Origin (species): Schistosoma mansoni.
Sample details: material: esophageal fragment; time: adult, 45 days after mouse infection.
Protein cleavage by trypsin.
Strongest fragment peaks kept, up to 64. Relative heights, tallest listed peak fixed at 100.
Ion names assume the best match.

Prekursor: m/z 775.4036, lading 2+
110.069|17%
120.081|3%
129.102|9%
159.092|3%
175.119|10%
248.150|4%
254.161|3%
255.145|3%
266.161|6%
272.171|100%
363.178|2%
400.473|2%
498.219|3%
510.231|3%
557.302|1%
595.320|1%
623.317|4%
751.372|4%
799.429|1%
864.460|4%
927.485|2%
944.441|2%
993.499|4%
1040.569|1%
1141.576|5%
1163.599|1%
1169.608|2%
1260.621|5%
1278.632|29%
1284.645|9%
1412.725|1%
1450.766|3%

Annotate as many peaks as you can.
- H immonium, 110.069
- y1, 175.119
- b2-H2O, 248.150
- y2-H2O, 254.161
- y2-NH3, 255.145
- b2, 266.161
- y2, 272.171
- b3-H2O, 363.178
- b4, 510.231
- y5, 557.302
- a5, 595.320
- b5, 623.317
- b6, 751.372
- y7, 799.429
- b7, 864.460
- y8, 927.485
- b8, 993.499
- y9, 1040.569
- b10, 1163.599
- y10, 1169.608
- b11-H2O, 1260.621
- b11, 1278.632
- y11, 1284.645
- y12, 1412.725

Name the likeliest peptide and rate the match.
HKDEIQLEGIDPR
Est. probability: 99%